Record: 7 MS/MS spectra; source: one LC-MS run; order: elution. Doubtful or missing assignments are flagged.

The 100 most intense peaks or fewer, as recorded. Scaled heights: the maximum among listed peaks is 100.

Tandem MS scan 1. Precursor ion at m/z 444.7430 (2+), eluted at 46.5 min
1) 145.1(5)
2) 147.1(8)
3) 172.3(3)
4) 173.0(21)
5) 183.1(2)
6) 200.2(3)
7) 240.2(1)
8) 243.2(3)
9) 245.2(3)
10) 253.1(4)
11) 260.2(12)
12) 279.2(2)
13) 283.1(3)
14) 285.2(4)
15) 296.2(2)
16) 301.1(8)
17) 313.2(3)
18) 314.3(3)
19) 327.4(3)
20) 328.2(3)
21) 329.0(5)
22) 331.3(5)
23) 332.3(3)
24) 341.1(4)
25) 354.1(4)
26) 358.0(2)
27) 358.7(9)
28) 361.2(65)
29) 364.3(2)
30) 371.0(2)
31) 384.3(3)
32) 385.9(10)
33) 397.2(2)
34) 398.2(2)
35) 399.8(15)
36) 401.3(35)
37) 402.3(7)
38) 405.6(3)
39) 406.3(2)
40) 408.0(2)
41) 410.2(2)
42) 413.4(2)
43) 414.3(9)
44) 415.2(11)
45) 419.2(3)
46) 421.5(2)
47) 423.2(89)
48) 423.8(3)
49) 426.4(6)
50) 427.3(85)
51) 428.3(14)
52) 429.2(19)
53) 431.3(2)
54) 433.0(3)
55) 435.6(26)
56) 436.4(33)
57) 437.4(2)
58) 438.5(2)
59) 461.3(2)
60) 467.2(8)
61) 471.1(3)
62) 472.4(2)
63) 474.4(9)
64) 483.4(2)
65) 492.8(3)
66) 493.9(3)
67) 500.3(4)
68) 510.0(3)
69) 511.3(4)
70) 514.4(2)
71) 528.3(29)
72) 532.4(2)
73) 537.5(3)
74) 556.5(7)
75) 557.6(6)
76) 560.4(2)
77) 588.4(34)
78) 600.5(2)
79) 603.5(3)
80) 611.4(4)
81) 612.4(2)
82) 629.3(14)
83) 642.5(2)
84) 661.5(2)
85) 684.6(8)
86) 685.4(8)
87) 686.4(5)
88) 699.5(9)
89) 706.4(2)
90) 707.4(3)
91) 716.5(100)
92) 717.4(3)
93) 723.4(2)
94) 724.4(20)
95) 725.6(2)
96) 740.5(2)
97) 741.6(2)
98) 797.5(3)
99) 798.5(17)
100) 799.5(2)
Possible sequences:
1. (carb)-EQNITIK (0.90)
Modifications: carbamylation on the N-terminus
Chemical formula: C37H65N11O14
Calculated monoisotopic mass: 887.4712 Da
Precursor mass error: +0.2 ppm
Bond coverage: 6 of 6
Protein match: Chaperone protein DnaK (dnaK, P17820)
Protein positions: 466-472
Order taken from the database: none
Assignments: a1 at 145.1, y1 at 147.1, b1 at 173.0, y2-17 at 243.2, y2 at 260.2, b2-18 at 283.1, b2 at 301.1, y6(2+) at 358.7, y3 at 361.2, b3-18 at 397.2, b3 at 415.2, precursor-18(2+) at 435.6, y4 at 474.4, b4-17 at 511.3, b4 at 528.3, y5 at 588.4, b5-18 at 611.4, b5 at 629.3, y6-17 at 699.5, y6 at 716.5, y6 iso1 at 717.4, b6-18 at 724.4, b6-18 iso1 at 725.6

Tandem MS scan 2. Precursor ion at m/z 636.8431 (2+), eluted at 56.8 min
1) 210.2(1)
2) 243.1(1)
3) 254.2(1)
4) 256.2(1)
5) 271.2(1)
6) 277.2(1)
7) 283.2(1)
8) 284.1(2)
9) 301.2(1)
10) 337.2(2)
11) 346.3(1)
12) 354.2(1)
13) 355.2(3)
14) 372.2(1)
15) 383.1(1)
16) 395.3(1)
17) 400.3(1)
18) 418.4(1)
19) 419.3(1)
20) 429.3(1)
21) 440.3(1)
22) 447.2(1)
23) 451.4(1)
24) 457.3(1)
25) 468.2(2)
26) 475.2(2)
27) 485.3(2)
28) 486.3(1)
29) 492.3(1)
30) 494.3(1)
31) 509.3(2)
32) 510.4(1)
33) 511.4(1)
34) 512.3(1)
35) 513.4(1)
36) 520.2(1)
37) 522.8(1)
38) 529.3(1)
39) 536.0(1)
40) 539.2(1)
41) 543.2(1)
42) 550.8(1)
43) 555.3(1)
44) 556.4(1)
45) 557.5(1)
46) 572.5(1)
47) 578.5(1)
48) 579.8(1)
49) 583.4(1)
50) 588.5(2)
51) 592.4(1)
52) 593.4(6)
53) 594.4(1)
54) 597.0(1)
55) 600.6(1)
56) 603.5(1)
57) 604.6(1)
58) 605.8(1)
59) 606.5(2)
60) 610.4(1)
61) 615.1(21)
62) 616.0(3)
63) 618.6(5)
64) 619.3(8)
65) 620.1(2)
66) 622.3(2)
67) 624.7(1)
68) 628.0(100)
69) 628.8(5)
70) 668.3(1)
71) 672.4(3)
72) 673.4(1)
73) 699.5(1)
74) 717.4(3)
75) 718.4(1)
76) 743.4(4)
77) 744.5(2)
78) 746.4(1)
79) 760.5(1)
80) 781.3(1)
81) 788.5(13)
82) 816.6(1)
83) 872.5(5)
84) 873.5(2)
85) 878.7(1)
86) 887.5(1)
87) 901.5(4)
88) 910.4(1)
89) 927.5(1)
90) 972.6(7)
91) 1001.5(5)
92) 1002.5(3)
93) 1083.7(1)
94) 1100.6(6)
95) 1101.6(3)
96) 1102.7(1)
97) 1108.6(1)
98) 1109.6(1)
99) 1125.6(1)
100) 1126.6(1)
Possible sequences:
1. (carb)-KEAIAELEQAK (0.75)
2. K(carb)EAIAELEQAK (0.15)
Protein match: Large ribosomal subunit protein bL9 (rplI, P37437)
Protein positions: 56-66
Assignments (best match): b2-17 at 284.1, b3-17 at 355.2, b4 at 485.3, b4 iso1 at 486.3, y5 at 588.5, precursor-18(2+) at 628.0, y6 at 717.4, y6 iso1 at 718.4, y7 at 788.5, y8 at 901.5, y9 at 972.6

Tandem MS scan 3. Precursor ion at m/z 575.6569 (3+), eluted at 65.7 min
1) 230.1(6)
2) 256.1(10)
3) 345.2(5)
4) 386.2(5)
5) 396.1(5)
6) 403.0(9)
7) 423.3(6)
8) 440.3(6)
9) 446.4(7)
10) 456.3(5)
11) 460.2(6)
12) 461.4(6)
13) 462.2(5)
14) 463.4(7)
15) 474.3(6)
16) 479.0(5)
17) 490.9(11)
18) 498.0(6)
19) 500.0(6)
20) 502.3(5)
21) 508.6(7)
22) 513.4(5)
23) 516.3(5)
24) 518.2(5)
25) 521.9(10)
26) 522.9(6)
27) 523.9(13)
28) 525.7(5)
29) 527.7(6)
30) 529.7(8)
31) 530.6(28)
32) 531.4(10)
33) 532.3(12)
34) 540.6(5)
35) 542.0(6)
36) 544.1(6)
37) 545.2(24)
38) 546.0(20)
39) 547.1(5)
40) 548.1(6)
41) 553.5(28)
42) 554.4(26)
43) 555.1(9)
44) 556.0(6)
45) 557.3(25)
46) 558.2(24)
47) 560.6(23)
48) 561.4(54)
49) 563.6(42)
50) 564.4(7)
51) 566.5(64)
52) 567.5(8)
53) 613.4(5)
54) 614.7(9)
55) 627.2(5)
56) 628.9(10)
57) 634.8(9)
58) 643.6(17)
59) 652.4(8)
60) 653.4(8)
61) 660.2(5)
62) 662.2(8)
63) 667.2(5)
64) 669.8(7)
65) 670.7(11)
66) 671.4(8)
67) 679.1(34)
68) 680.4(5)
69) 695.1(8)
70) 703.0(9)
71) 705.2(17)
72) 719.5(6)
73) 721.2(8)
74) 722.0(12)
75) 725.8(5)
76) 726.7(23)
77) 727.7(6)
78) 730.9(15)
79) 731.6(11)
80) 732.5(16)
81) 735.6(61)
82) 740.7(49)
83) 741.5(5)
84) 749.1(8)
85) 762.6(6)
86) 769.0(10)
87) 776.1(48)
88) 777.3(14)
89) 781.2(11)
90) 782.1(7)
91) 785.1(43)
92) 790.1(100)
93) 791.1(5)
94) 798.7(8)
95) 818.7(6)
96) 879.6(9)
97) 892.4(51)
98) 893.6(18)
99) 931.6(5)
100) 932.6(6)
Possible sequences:
1. (carb)-LVIAGPRGRMGQEAVK (0.85)
2. something unlisted (0.15)
Modifications: carbamylation on the N-terminus
Chemical formula: C73H129N25O21S
Calculated monoisotopic mass: 1723.9516 Da
Precursor mass error: -1.6 ppm
Bond coverage: 10 of 15
Protein match: 4-hydroxy-tetrahydrodipicolinate reductase (dapB, P42976)
Protein positions: 8-23
Order taken from the database: R7-Q12
Assignments: b2 at 256.1, b4 at 440.3, y4 at 446.4, y14(3+) at 490.9, y15(3+) at 523.9, y5-17 or y10-18(2+) at 557.3, y10(2+) at 566.5, y11(2+) at 614.7, y12(2+) at 643.6, y13(2+) at 679.1, b13(2+) at 705.2, b14-18(2+) at 731.6, b7-18 at 732.5, y14(2+) at 735.6, b14(2+) at 740.7, y15(2+) at 785.1, b15(2+) at 790.1

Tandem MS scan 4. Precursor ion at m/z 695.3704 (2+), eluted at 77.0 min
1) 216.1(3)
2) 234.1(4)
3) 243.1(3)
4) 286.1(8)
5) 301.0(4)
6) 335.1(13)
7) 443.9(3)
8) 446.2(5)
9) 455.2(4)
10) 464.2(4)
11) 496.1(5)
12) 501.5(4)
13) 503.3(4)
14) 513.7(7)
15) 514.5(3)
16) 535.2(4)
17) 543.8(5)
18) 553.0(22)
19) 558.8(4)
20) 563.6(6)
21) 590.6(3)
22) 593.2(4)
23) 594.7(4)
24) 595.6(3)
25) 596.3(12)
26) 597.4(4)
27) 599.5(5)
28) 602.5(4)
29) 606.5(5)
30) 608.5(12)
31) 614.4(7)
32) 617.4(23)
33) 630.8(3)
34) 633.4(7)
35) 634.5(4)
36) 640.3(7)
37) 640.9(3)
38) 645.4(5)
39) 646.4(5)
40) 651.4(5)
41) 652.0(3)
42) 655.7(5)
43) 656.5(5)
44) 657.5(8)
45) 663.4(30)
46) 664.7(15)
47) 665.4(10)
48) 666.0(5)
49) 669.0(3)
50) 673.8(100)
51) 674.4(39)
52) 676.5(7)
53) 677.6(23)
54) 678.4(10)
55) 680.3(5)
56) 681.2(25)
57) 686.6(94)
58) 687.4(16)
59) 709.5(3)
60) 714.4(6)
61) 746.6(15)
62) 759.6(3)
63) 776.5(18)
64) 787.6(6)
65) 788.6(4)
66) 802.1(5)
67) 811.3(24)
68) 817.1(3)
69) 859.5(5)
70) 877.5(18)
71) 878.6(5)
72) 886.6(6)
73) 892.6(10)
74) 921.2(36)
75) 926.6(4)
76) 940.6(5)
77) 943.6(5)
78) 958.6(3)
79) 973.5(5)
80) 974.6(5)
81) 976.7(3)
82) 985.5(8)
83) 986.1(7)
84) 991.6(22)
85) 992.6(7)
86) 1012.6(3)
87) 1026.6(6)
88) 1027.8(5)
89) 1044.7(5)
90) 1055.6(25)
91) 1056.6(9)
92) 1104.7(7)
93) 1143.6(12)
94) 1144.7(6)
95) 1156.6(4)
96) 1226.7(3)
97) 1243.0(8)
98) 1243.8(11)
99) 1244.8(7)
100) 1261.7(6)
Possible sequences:
1. (carb)-IELNTLGRDTSK (0.90)
Modifications: carbamylation on the N-terminus
Chemical formula: C57H100N18O22
Calculated monoisotopic mass: 1388.7260 Da
Precursor mass error: +0.2 ppm
Bond coverage: 10 of 11
Protein match: Asparagine--tRNA ligase (asnS, P39772)
Protein positions: 255-266
Order taken from the database: S11-K12
Assignments: y2-18 at 216.1, y2 at 234.1, b2 at 286.1, y3 at 335.1, y10(2+) at 553.0, b5-18 at 596.3, y5 at 606.5, y11-18(2+) at 608.5, b5 at 614.4, y11(2+) at 617.4, y6-18 at 645.4, y6 at 663.4, precursor-18(2+) at 686.6, y7 at 776.5, y8-18 at 859.5, y8 at 877.5, y8 iso1 at 878.6, b8 at 940.6, y9-18 at 973.5, y9 at 991.6, y9 iso1 at 992.6, b9 at 1055.6, b9 iso1 at 1056.6, y10 at 1104.7, b10 at 1156.6, b11-17 at 1226.7

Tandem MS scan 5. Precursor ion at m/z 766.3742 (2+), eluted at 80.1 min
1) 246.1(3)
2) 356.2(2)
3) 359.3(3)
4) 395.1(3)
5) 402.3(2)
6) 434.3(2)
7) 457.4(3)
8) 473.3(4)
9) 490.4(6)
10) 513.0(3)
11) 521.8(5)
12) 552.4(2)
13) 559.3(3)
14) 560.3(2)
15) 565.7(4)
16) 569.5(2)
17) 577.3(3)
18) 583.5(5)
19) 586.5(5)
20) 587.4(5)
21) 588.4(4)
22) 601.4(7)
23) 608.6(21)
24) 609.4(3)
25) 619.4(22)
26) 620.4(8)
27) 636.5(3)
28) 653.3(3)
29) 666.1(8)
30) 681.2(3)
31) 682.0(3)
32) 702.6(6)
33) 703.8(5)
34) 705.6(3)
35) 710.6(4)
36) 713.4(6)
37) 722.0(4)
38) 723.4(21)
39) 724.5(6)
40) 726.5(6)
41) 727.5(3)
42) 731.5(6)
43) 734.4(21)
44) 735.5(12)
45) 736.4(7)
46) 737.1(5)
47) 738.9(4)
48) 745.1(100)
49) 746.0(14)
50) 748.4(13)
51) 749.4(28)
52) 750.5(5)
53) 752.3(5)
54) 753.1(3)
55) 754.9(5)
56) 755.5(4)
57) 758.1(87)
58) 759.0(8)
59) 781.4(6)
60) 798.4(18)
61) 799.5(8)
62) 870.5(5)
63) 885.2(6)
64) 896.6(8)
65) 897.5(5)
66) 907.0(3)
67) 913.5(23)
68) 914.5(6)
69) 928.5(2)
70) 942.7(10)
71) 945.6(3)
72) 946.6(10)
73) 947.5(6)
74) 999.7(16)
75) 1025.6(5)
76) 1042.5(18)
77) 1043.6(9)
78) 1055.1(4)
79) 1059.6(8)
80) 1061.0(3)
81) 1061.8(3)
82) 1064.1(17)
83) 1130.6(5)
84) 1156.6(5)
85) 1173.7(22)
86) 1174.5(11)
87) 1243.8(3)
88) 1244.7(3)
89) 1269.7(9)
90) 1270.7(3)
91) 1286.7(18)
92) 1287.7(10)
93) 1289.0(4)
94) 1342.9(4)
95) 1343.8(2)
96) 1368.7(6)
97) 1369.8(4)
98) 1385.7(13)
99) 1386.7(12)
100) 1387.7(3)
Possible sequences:
1. (carb)-GTDRIPDDEMLVK (0.85)
2. something unlisted (0.15)
Modifications: carbamylation on the N-terminus
Chemical formula: C63H106N18O24S
Calculated monoisotopic mass: 1530.7348 Da
Precursor mass error: -0.6 ppm
Bond coverage: 9 of 12
Protein match: Flagellar motor switch phosphatase FliY (fliY, P24073)
Protein positions: 178-190
Order taken from the database: G1-D3, P6-D7
Assignments: y3 at 359.3, y4 at 490.4, y5-18 at 601.4, y10(2+) at 608.6, y5 at 619.4, y5 iso1 at 620.4, y6 at 734.4, y6 iso1 at 735.5, b7-17 at 781.4, b7 at 798.4, b7 iso1 at 799.5, b8 at 913.5, b8 iso1 at 914.5, y8-18 at 928.5, y8 at 946.6, y8 iso1 at 947.5, b9 at 1042.5, b9 iso1 at 1043.6, y9 at 1059.6, b10 at 1173.7, b10 iso1 at 1174.5, b11 at 1286.7, b11 iso1 at 1287.7, b12-17 at 1368.7, b12-17 iso1 at 1369.8, b12 at 1385.7, b12 iso1 at 1386.7

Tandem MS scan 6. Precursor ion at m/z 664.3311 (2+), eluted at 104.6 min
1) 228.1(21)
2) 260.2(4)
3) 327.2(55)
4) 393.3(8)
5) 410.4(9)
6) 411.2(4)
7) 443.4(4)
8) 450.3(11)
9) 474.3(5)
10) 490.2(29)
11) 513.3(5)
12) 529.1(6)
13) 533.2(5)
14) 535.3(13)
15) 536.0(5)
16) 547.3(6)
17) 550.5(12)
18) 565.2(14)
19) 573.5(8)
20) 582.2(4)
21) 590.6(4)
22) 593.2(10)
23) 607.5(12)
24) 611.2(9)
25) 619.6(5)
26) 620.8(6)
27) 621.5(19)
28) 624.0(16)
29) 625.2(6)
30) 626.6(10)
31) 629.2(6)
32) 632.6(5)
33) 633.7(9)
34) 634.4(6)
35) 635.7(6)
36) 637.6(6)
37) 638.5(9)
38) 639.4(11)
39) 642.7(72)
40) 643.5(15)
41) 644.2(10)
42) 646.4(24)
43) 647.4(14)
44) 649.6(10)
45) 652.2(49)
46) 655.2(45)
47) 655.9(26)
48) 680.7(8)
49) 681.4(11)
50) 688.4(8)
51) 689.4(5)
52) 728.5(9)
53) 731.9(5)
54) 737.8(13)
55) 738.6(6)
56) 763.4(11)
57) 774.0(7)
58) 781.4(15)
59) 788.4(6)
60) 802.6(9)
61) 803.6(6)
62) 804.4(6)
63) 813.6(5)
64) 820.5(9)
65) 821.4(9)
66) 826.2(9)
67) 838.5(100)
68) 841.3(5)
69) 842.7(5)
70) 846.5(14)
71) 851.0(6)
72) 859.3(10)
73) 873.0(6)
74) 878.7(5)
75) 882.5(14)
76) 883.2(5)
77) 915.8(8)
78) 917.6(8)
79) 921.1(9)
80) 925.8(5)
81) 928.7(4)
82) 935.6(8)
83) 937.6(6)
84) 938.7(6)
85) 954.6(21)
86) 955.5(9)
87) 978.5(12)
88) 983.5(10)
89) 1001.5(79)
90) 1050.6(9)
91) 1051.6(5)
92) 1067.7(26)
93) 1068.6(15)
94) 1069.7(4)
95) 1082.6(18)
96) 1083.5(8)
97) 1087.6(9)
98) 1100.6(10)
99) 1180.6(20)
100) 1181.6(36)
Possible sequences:
1. (carb)-ALVYGESDGFVK (0.85)
2. something unlisted (0.15)
Modifications: carbamylation on the N-terminus
Chemical formula: C60H90N14O20
Calculated monoisotopic mass: 1326.6456 Da
Precursor mass error: +1.6 ppm
Bond coverage: 10 of 11
Protein match: Dihydrolipoyl dehydrogenase (bfmBC, P54533)
Protein positions: 395-406
Order taken from the database: F10-V11
Assignments: b2 at 228.1, b3 at 327.2, y3 at 393.3, y4 at 450.3, b4 at 490.2, b5-18 at 529.1, y5 at 565.2, y11(2+) at 607.5, y6-18 at 634.4, y6 at 652.2, precursor-18(2+) at 655.2, b7 at 763.4, y7 at 781.4, y8 at 838.5, b9 at 935.6, y9-18 at 983.5, y9 at 1001.5, b10 or y10-18 at 1082.6, y10 at 1100.6, b11 at 1181.6

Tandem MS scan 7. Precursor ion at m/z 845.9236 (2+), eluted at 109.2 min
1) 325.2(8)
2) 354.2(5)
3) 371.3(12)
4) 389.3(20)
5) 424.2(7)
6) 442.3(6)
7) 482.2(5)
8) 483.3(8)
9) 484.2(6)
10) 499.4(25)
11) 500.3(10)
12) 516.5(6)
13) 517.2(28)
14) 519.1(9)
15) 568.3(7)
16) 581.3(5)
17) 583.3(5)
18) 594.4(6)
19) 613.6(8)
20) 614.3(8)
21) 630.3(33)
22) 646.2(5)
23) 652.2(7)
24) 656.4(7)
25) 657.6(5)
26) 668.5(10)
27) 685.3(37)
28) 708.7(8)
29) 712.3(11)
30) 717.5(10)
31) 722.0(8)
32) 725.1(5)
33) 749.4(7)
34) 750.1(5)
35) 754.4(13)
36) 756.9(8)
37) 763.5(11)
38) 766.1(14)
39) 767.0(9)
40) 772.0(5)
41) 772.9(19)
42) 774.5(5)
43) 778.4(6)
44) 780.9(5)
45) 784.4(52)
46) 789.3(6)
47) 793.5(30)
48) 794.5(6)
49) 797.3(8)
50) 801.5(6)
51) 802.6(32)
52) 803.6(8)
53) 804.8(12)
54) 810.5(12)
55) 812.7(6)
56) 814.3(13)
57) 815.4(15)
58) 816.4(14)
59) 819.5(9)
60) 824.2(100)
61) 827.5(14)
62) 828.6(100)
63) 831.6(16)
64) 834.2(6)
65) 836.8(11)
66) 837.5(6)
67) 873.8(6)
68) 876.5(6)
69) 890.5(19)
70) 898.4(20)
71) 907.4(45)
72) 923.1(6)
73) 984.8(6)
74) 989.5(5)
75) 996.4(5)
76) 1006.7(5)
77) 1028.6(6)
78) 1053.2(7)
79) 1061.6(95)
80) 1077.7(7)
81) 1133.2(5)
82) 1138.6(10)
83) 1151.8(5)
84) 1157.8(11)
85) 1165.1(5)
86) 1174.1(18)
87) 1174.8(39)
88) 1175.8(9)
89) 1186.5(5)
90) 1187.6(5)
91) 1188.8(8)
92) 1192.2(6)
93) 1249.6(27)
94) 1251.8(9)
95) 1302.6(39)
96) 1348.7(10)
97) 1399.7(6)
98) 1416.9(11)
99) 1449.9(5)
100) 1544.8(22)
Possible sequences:
1. (cam)-IATVGDAVNYIQNQQ (0.65)
2. something unlisted (0.35)
Assignments: b3-18 at 325.2, y3 at 389.3, b4-18 at 424.2, b4 at 442.3, b5 at 499.4, b5 iso1 at 500.3, y4 at 517.2, b6 at 614.3, y5 at 630.3, b7 at 685.3, b8 at 784.4, y6 at 793.5, y6 iso1 at 794.5, precursor-18(2+) at 836.8, b9 at 898.4, y7 at 907.4, y8-17 at 989.5, b10 at 1061.6, y11 at 1249.6, b12 at 1302.6, y12 at 1348.7, b13-17 at 1399.7, b14 at 1544.8

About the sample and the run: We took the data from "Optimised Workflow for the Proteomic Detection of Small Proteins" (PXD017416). Material from Bacillus subtilis subsp. subtilis str. 168 was analysed. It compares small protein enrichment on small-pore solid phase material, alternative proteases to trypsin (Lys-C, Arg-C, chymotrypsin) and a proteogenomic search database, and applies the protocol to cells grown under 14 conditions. Sample details: strain: 168 trp+; material: cells; extract: Lys-C digest; method: LTQ Orbitrap Elite, CID. Enzyme used for proteolysis: trypsin. Precursor fragmentation: CID. MS2 resolution: low (0.5 m/z tolerance).